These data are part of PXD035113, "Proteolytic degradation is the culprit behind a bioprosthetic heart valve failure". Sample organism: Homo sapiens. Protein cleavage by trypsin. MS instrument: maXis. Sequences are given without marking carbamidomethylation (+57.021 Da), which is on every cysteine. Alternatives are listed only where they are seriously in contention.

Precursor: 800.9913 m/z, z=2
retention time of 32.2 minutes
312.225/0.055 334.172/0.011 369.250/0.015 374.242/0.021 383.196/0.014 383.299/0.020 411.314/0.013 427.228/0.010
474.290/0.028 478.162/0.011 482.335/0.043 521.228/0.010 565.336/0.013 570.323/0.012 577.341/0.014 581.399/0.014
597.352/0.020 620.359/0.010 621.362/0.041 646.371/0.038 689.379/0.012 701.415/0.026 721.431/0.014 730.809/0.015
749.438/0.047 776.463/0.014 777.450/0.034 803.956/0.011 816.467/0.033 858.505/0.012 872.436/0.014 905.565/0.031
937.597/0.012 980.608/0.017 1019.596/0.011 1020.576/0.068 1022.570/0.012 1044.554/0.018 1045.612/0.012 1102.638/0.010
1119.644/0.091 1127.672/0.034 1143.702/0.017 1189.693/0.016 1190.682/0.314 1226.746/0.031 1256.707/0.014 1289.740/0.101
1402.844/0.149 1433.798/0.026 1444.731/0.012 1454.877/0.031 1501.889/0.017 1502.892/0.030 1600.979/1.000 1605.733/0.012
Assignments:
mz,ion
474.290,y4
621.362,y5 +F
777.450,y7 +GV
1020.576,y9 +DK
1119.644,y10 +V
1190.682,y11 +A
1289.740,y12 +V
1402.844,y13 +L
1501.889,y14 +V
312.225,b3 +VVL
482.335,b5 +VA
581.399,b6 +V
980.608,b10
1127.672,b11 +F
1226.746,b12 +V
1454.877,b14 +LN(deam)
1502.892,y14+i
Match: VVLVAVDKGVFVLN(deam)K
Confidence: 95%
Calculated mass: 1599.9600 Da | Error: +5.0 ppm | Bonds covered: 11 of 14 | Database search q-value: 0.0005